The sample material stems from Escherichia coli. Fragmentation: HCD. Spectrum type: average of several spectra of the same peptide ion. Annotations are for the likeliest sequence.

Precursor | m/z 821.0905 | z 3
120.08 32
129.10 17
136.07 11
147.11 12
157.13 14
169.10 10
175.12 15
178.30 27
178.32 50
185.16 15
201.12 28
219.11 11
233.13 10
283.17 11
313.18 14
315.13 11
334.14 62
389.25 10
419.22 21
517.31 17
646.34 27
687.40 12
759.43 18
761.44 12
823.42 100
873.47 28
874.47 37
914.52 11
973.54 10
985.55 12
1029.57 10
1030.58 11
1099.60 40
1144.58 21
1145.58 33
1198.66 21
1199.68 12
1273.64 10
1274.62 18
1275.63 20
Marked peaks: 175.12 y1+ +R, 389.25 y3+ +TI, 517.31 y4+ +Q, 646.34 y5+ +E, 759.43 y6+ +L, 873.47 y7+ +N, 1029.57 y9+ +GV, 1144.58 y10+ +N(deam), 1273.64 y11+ +E, 313.18 b3+ +LAQ, 157.13 a2+, 315.13 int QAD, 120.08 F immonium, 1030.58 y9+ isotope
Matches:
1. LAQFTSLQADLEN(deam)GVNLEQTIR - 50%
2. LAQFTSLQADLENGVN(deam)LEQTIR - 45%
The doubt is over which residue is modified.
Species: Escherichia coli